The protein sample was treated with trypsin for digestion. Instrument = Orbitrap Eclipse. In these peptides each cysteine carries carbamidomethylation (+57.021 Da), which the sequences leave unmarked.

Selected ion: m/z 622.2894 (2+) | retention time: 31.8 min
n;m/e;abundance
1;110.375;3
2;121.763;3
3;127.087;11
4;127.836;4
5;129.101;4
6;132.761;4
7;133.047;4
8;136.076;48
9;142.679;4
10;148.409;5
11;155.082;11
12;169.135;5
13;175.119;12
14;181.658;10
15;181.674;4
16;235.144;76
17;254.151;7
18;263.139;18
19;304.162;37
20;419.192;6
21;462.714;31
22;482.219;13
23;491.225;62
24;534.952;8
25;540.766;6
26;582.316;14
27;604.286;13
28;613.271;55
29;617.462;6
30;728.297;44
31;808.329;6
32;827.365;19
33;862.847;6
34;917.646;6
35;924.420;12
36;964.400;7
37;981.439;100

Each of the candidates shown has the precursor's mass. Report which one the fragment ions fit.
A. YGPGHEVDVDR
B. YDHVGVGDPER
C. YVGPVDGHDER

C; YVGPVDGHDER.

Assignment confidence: 0.99
Peak labels: y9 at 981.439 | a2 at 235.144 | y9^2 at 491.225 | y5 at 613.271 | Y immonium at 136.076 | y6 at 728.297 | y2 at 304.162 | y8^2 at 462.714 | y7 at 827.365 | b2 at 263.139 | y9-H2O^2 at 482.219 | y1 at 175.119 | y8 at 924.420 | int(GP-CO) at 127.087 | int(GP) at 155.082 | int(VGP) at 254.151 | y3 at 419.192